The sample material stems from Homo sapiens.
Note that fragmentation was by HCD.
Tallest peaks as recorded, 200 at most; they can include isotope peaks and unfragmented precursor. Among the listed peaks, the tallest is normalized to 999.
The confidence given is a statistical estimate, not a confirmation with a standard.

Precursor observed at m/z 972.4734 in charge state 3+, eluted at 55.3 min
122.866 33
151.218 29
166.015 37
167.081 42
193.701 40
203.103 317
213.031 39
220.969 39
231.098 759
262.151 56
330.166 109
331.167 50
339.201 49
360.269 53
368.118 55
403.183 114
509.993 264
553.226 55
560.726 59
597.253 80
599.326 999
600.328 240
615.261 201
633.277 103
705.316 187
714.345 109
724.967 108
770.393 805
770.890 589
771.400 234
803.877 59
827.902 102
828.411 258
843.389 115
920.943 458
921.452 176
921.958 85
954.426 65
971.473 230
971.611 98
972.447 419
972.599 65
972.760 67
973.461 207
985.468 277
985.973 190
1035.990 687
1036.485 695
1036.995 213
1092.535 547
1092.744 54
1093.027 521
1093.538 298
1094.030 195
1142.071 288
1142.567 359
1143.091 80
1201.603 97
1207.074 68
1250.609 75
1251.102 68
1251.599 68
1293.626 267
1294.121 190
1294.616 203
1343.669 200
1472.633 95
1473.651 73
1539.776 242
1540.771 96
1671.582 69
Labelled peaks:
599.33,y6
714.35,y7 +D
843.39,y8 +E
1539.78,y14
770.39,y14^2
827.90,y15^2 +D
920.94,y16^2 +W
985.47,y17^2 +E
1035.99,y18^2 +T
1092.54,y19^2 +L
1142.07,y20^2 +V
1293.63,y23^2 +SSE
231.10,b2 +TE
330.17,b3 +V
633.28,b6 +SSE
615.26,b6-H2O
203.10,a2
339.20,int. PLQ
403.18,int. EVSS
331.17,b3 M+1
600.33,y6 M+1
770.89,y14^2 M+1
921.45,y16^2 M+1
921.96,y16^2 M+2
985.97,y17^2 M+1
1036.49,y18^2 M+1
1037.00,y18^2 M+2
1142.57,y20^2 M+1
1294.12,y23^2 M+1
1294.62,y23^2 M+2
1540.77,y14 M+1
Interpretation: TEVSSEVLTEWDPLQTEKEDPAGQAR
Posterior probability: 0.99
Elemental formula: C124H195N33O48
Theoretical neutral mass: 2914.3832 Da
Precursor error: +5.2 ppm
Bonds covered: 12 of 25
Neutral mass: 2914.398 Da
Stretches of unproven order: T1-E2, S4-E6, P13-K18, P21-R26